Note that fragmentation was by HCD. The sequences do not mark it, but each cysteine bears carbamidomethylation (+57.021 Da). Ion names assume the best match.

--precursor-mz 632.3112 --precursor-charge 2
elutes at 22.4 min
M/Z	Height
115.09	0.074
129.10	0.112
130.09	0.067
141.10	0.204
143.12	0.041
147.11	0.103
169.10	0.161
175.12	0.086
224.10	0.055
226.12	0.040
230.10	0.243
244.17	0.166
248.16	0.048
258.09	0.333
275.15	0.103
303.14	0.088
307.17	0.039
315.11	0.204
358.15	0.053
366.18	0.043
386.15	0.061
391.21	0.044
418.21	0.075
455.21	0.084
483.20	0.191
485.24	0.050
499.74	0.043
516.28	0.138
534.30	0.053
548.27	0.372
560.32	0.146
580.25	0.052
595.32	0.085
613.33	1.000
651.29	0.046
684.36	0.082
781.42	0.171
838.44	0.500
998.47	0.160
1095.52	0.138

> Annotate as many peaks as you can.
147.11	y1
248.16	y2
516.28	y5
613.33	y6
307.17	y6++
684.36	y7
781.42	y8
391.21	y8++
838.44	y9
998.47	y10
499.74	y10++
1095.52	y11
548.27	y11++
169.10	b2
483.20	b5
580.25	b6
651.29	b7
129.10	y1-H2O
130.09	y1-NH3
595.32	y6-H2O
141.10	a2
455.21	a5
226.12	int GPA
230.10	int PC-CO
258.09	int PC
315.11	int PCG
366.18	int PPGN
386.15	int APCG

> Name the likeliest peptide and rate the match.
1. PAPCGPAPPGNTK: 0.99

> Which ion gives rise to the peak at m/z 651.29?
m/z 651.29 is b7: the first 7 residues (PAPCGPA), charge 1+.

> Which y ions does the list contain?
y1, y2, y5, y6, y7, y8, y9, y10 and y11.

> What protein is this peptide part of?
B-cell scaffold protein with ankyrin repeats (BANK1, Q8NDB2), residues 15 to 27.